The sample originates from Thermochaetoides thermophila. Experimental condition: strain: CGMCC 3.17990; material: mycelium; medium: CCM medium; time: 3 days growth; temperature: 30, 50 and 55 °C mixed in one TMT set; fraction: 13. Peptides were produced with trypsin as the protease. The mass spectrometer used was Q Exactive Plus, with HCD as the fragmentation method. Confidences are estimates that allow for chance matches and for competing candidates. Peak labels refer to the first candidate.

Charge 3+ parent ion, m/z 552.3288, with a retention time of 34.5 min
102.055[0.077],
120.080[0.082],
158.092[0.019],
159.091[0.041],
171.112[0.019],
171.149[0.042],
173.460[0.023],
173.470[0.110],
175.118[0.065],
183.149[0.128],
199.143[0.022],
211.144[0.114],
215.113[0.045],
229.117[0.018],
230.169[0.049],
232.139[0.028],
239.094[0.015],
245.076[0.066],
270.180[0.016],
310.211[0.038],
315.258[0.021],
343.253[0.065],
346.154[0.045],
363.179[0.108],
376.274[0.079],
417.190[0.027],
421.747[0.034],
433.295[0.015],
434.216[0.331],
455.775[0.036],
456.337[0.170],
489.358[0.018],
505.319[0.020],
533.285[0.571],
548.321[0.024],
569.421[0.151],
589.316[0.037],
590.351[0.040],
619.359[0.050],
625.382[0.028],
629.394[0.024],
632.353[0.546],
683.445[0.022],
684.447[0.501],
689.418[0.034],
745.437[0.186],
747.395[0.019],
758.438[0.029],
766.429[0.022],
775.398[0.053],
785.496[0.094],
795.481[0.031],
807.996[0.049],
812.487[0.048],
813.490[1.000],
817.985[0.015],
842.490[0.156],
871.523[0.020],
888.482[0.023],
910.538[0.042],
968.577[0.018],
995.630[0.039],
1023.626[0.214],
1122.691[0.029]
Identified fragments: 813.490 -> b5, 533.285 -> y5, 632.353 -> y6, 684.447 -> b4, 434.216 -> y4, 1023.626 -> b7, 745.437 -> y7, 456.337 -> b2, 842.490 -> y8, 569.421 -> b3, 183.149 -> PL-CO internal, 211.144 -> PL internal, 363.179 -> y3, 785.496 -> a5, 102.055 -> imm. E, 245.076 -> DE internal, 175.118 -> y1, 343.253 -> b1, 230.169 -> tag ion, 215.113 -> y2-NH3, 346.154 -> y3-NH3, 910.538 -> b6, 171.149 -> VV-CO internal, 995.630 -> a7, 310.211 -> PLV internal, 421.747 -> y8++, 795.481 -> b5-H2O, 1122.691 -> b8, 232.139 -> y2, 417.190 -> y4-NH3, 199.143 -> VV internal, 315.258 -> a1, 171.112 -> VA internal, 158.092 -> y1-NH3, 229.117 -> LD internal, 270.180 -> VVA internal
Candidate sequences:
1) [TMT6plex]-LLLDEPLVVAMGR - high
Formula: C72[13C]4H132N17[15N]O20S
Error: -2.7 ppm
Explained intensity: 84%
Bond coverage: 12 of 12
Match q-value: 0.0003
Source protein: Pentatricopeptide repeat-containing protein (CTHT_0071570, G0SFP2)
Organism: Chaetomium thermophilum
Neutral mass: 1653.965 Da
Order not fixed by the main ion series: none